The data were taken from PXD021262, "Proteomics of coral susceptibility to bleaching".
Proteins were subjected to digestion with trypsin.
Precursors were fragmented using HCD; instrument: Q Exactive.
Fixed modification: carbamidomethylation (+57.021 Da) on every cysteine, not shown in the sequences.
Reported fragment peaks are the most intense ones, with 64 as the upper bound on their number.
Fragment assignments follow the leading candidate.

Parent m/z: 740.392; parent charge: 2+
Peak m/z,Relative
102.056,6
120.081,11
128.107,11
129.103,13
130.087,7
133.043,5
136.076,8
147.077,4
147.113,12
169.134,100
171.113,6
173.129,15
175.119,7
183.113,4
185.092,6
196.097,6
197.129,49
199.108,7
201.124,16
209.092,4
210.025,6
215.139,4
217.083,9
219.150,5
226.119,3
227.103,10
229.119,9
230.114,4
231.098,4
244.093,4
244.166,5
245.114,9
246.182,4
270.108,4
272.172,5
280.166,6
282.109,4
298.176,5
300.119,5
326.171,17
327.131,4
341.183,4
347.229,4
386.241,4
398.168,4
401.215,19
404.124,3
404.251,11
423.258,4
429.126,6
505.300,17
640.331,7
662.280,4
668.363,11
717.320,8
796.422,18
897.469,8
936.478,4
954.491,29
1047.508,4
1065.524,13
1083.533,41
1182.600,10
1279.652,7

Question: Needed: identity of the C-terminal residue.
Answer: K, that is, lysine.

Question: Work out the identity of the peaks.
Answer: 102.056 (immonium E), 129.103 (y1-H2O), 130.087 (y1-NH3), 136.076 (immonium Y), 147.113 (y1), 173.129 (a2), 183.113 (b2-H2O), 201.124 (b2), 230.114 (int TGA), 246.182 (y2), 280.166 (b3-H2O), 298.176 (b3), 326.171 (int PVE), 347.229 (y3), 386.241 (y4-H2O), 404.251 (y4), 505.300 (y5), 640.331 (y13(2+)), 668.363 (y6), 796.422 (y8), 897.469 (y9), 936.478 (y10-H2O), 954.491 (y10), 1065.524 (y11-H2O), 1083.533 (y11), 1182.600 (y12), 1279.652 (y13)

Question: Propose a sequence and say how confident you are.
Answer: VTPVEGTGAYTGTVK
Confidence: 99%

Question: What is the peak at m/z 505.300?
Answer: The ion observed at m/z 505.300 is y5. It represents the last 5 residues (TGTVK), charge 1+.

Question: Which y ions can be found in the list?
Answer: y1, y2, y3, y4, y5, y6, y8, y9, y10, y11, y12 and y13.

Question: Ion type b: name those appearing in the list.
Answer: b2 and b3.